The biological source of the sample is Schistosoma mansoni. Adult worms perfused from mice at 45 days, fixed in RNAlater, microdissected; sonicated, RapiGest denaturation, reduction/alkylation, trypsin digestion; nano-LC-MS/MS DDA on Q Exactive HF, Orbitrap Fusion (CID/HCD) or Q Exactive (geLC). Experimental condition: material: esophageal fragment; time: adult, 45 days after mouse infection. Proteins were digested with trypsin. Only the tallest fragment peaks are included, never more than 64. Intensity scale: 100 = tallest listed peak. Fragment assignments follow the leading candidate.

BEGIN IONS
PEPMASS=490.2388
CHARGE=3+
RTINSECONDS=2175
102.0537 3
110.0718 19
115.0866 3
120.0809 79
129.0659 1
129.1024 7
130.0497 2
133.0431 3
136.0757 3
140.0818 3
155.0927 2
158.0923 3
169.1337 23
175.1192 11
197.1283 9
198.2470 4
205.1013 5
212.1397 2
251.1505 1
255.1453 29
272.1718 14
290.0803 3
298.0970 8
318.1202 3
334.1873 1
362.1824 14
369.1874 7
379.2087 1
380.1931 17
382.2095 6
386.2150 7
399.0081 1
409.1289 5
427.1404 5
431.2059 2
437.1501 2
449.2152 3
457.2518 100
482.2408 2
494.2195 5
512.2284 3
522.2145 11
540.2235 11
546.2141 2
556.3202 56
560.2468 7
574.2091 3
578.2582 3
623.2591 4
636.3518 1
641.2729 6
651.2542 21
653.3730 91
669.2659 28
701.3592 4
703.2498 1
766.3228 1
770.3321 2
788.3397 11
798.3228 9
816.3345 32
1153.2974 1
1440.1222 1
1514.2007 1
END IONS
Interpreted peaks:
175.1192 → y1+ +R
272.1718 → y2+ +P
386.2150 → y3+ +N
457.2518 → y4+ +A
556.3202 → y5+ +V
653.3730 → y6+ +P
380.1931 → b3+ +ELH
540.2235 → b4+ +C[Carbamidomethyl]
669.2659 → b5+ +E
816.3345 → b6+ +F
158.0923 → y1-NH3+
255.1453 → y2-NH3+
369.1874 → y3-NH3+
636.3518 → y6-NH3+
362.1824 → b3-H2O+
522.2145 → b4-H2O+
651.2542 → b5-H2O+
798.3228 → b6-H2O+
102.0537 → a1+
512.2284 → a4+
641.2729 → a5+
788.3397 → a6+
169.1337 → internal-PV-CO
197.1283 → internal-PV
251.1505 → internal-LH
290.0803 → internal-C[Carbamidomethyl]E
298.0970 → internal-HC[Carbamidomethyl]
382.2095 → internal-PVAN
409.1289 → internal-HC[Carbamidomethyl]E-H2O
427.1404 → internal-HC[Carbamidomethyl]E
437.1501 → internal-C[Carbamidomethyl]EF
574.2091 → internal-HC[Carbamidomethyl]EF
110.0718 → Imm-H
120.0809 → Imm-F
133.0431 → Imm-C(cam)
First choice: ELHC[Carbamidomethyl]EFPVANPR, probability 0.99
Modifications: carbamidomethylation on C4
Molecular formula: C64H97N19O19S
Calculated monoisotopic mass: 1467.6929 Da
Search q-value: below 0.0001
Observed mass: 1467.695 Da